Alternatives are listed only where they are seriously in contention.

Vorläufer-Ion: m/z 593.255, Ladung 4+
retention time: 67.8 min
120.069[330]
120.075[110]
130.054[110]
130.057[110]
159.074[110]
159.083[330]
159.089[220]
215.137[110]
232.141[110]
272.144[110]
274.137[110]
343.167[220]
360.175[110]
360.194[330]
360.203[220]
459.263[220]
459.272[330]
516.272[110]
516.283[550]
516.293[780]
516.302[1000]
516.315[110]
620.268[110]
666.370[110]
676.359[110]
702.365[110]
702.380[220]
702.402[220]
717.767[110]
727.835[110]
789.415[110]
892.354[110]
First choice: LTGKHETS[Phospho]S[Phospho]MSDFSWGVANR [long shot]; LTGKHETSS[Phospho]MS[Phospho]DFSWGVANR [long shot]; LTGKHETS[Phospho]SMS[Phospho]DFSWGVANR [long shot]; LTGKHET[Phospho]SS[Phospho]MSDFSWGVANR [long shot]
These differ only in where the modification sits.
Measured neutral mass: 2368.991 Da
Interpreted peaks (top candidate):
120.069[330] ?
120.075[110] ?
130.054[110] ?
130.057[110] ?
159.074[110] ?
159.083[330] ?
159.089[220] ?
215.137[110] b2
232.141[110] ?
272.144[110] ?
274.137[110] ?
343.167[220] y3-NH3
360.175[110] ?
360.194[330] ?
360.203[220] y3
459.263[220] ?
459.272[330] y4
516.272[110] ?
516.283[550] ?
516.293[780] y5
516.302[1000] ?
516.315[110] ?
620.268[110] ?
666.370[110] b6
676.359[110] ?
702.365[110] y6
702.380[220] ?
702.402[220] ?
717.767[110] b12++
727.835[110] ?
789.415[110] y7
892.354[110] ?

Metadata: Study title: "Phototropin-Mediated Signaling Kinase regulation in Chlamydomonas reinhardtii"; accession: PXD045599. The origin of the sample is Chlamydomonas reinhardtii. For digestion, trypsin was used. Spectra from TripleTOF 5600.